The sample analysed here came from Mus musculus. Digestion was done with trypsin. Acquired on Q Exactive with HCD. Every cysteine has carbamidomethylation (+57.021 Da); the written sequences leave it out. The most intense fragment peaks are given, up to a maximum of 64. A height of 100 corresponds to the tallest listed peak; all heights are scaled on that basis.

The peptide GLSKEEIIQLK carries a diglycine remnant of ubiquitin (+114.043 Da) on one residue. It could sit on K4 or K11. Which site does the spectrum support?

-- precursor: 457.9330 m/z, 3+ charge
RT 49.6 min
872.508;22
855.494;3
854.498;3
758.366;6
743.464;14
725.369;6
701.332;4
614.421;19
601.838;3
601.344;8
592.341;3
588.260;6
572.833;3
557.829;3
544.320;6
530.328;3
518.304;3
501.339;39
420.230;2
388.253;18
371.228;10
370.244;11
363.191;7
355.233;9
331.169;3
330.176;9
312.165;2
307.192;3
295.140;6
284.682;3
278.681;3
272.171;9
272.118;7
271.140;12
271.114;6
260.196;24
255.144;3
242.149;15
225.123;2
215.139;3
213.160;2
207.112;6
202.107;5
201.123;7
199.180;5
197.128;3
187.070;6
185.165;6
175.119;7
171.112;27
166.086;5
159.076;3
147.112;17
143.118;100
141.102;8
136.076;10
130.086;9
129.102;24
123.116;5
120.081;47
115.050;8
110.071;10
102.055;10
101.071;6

Checked against y2 at 260.196, y4 at 501.339 and y7 at 872.508: K4 fits, no fit for K11. K4 is the site: GLSK(gg)EEIIQLK.

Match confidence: 99%
Peak assignments: y1 (147.112), y2 (260.196), y3 (388.253), y4 (501.339), y5 (614.421), y6 (743.464), y7 (872.508), y8++ (557.829), y9++ (601.344), b2 (171.112), b6 (758.366), y1-H2O (129.102), y1-NH3 (130.086), y3-H2O (370.244), y3-NH3 (371.228), y7-H2O (854.498), y9-H2O++ (592.341), a2 (143.118), int(LS) (201.123), int(IQ) (242.149), int(SK(gg)-H2O) (312.165), int(SK(gg)) (330.176), int(IIQ) (355.233), int(SK(gg)EE) (588.260), immonium Q (101.071), immonium E (102.055), y7-H2O isotope (855.494)